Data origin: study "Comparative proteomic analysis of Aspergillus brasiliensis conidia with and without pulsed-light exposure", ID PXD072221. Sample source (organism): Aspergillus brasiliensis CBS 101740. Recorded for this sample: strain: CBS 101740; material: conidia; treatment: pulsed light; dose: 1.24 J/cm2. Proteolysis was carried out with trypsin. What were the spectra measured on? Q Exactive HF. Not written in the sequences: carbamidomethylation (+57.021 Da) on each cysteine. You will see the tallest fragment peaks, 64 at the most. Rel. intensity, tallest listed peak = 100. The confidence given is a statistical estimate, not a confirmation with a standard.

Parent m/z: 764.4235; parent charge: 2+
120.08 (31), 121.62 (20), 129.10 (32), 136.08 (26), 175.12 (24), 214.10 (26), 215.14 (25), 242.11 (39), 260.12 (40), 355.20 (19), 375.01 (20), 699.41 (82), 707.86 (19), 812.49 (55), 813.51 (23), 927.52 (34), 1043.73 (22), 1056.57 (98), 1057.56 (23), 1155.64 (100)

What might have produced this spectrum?
1. TGTIVEDLPQSLVR	99%

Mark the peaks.
175.12 -> y(1) | 215.14 -> internal TI | 242.11 -> b(3)-18 | 260.12 -> b(3) | 355.20 -> b(4)-18 | 699.41 -> y(6) | 812.49 -> y(7) | 927.52 -> y(8) | 1056.57 -> y(9) | 1155.64 -> y(10)